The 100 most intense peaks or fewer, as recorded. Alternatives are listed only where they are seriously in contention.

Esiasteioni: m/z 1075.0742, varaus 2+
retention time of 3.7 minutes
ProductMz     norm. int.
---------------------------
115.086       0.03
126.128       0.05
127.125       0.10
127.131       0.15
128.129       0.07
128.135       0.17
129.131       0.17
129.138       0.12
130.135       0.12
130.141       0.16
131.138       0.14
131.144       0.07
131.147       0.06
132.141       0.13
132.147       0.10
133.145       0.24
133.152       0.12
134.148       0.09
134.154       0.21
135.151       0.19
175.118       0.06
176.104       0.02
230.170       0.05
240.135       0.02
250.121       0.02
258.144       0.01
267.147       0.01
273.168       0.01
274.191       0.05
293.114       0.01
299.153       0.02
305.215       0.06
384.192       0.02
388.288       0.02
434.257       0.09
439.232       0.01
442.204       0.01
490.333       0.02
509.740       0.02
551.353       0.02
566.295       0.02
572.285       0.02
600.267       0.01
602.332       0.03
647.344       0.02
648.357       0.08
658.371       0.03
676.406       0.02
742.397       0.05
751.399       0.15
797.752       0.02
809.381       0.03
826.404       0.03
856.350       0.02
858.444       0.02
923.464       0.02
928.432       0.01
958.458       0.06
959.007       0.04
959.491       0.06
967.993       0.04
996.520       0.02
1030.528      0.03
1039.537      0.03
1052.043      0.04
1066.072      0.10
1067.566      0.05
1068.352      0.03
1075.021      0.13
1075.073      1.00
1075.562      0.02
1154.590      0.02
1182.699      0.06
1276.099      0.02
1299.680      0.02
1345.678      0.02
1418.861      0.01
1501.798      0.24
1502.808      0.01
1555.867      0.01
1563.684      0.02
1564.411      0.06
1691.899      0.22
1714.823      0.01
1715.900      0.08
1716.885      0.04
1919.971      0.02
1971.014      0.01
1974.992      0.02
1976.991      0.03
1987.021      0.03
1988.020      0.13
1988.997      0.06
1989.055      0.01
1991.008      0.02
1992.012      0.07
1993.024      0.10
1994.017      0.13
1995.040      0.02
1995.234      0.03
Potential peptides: {"[TMTpro]-EVDGEGK[TMTpro]PYYEVR": "almost certain, 99%"}
Mass error: -0.5 ppm; Intensity explained: 67%; Source protein: Dipeptidyl peptidase 3 (DPP3, Q9NY33); Location: 203-215; Taxon: Homo sapiens; Measured neutral mass: 2148.134 Da; Order not shown by the fragments: V2-D3, G4-E5, G6-K7, P8-Y9, Y10-E11
Matched peaks:
1075.073 → precursor(2+)
1501.798 → y(10)
133.145 → tag reporter
134.154 → tag reporter
135.151 → tag reporter
129.131 → tag reporter
128.135 → tag reporter
130.141 → tag reporter
751.399 → y(10)(2+)
127.131 → tag reporter
131.138 → tag reporter
132.141 → tag reporter
130.135 → tag reporter
129.138 → tag reporter
133.152 → tag reporter
1066.072 → precursor-18(2+)
127.125 → tag reporter
132.147 → tag reporter
434.257 → b(1)
134.148 → tag reporter
648.357 → b(3)
1715.900 → y(12)
131.144 → tag reporter
128.129 → tag reporter
305.215 → intact tag
131.147 → tag reporter
175.118 → y(1)
126.128 → tag reporter
274.191 → y(2)
742.397 → y(10)-18(2+)
826.404 → y(6)
658.371 → y(8)(2+)
809.381 → y(6)-17
858.444 → y(12)(2+)
566.295 → y(4)
1974.992 → b(12)
1502.808 → y(10) 13C

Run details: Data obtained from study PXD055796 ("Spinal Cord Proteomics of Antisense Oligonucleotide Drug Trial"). The analysed material came from Homo sapiens. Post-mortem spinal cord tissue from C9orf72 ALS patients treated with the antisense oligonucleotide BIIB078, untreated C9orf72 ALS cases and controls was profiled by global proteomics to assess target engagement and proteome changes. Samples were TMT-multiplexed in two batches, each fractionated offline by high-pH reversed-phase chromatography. The sample: run type: fraction series; material: spinal cord tissue; extract: high-pH reversed-phase peptide fraction; fraction: 55. Proteins were digested with trypsin. The instrument in this experiment was Orbitrap Astral; ions were fragmented by HCD.